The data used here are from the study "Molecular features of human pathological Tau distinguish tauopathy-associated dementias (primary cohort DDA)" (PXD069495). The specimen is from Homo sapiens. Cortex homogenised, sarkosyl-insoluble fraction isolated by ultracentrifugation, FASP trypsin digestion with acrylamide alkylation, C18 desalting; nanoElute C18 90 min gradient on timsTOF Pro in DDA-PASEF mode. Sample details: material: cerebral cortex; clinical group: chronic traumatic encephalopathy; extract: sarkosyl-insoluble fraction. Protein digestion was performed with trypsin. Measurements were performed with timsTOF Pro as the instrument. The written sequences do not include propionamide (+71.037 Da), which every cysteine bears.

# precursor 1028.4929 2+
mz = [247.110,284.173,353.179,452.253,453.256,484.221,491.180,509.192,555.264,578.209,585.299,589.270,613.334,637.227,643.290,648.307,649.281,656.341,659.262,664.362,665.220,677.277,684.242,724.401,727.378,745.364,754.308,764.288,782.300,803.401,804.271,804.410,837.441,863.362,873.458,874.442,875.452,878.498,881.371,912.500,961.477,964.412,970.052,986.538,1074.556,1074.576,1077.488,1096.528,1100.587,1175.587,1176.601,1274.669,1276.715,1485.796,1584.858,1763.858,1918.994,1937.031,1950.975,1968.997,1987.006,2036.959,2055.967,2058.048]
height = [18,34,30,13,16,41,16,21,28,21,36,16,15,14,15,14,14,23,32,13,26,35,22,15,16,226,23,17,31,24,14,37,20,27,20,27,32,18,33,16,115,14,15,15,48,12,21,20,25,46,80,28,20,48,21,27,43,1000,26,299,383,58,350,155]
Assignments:
284.173 y2
585.299 y5
656.341 y6
803.401 y7
874.442 y8
961.477 y9
1074.556 y10
1175.587 y11
1274.669 y12
1763.858 y16
509.192 b4
782.300 b6
881.371 b7
491.180 b4-18
665.220 b5-18
764.288 b6-18
863.362 b7-18
964.412 b8-18
1077.488 b9-18
754.308 a6
2055.967 p
Assignment: EYTDCVVTLSAFATEAHK [confident]
Modifications: only the fixed ones
Monoisotopic mass: 2054.9619 Da
Explained intensity: 25%
Source protein: Nesprin-1 (SYNE1, Q8NF91)
Protein positions: 712-729
Stretches of unproven order: E1-Y2, T3-D4, C5-V6, T14-A16, H17-K18